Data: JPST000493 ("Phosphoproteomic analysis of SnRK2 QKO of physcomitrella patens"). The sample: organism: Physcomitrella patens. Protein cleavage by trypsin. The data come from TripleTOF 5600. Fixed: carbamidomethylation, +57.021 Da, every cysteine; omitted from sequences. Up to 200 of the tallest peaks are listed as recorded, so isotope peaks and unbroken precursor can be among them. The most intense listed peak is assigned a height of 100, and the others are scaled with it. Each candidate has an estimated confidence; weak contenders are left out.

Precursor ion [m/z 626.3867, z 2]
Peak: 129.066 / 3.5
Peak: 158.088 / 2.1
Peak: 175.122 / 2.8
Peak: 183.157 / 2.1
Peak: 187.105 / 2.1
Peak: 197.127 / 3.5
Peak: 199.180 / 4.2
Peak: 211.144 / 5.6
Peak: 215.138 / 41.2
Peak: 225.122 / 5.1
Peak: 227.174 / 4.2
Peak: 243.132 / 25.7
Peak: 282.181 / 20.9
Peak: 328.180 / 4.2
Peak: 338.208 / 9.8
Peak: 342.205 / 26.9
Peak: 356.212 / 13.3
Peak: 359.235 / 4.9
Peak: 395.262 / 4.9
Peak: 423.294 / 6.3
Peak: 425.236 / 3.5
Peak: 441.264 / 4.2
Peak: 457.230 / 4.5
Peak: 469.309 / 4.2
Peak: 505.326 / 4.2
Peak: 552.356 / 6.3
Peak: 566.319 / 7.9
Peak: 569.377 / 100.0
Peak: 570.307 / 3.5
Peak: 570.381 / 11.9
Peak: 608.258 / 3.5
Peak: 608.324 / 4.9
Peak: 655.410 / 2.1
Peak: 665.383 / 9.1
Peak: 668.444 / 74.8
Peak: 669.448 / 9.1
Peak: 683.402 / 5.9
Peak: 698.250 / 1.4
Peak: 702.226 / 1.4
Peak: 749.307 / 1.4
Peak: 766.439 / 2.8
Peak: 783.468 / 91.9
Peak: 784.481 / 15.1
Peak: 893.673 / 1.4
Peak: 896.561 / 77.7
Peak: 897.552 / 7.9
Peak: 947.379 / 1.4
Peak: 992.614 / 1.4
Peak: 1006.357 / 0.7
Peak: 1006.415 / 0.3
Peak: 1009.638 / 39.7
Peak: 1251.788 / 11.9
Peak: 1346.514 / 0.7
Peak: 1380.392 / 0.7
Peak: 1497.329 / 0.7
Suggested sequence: EIIIDVPLALR (99%)
Error: -0.8 ppm; Matched intensity: 88%; Bond coverage: 7 of 10
What each peak is:
mz,ion
175.122,y1
359.235,y3
569.377,y5
668.444,y6
783.468,y7
896.561,y8
1009.638,y9
505.326,y9++
243.132,b2
356.212,b3
469.309,b4
683.402,b6
552.356,y5-NH3
766.439,y7-NH3
992.614,y9-NH3
225.122,b2-H2O
338.208,b3-H2O
566.319,b5-H2O
665.383,b6-H2O
215.138,a2
197.127,internal VP
199.180,internal II-CO
211.144,internal PL
227.174,internal II
282.181,internal PLA
342.205,internal IID
395.262,internal PLAL
425.236,internal IDVP
570.381,y5 iso1
669.448,y6 iso1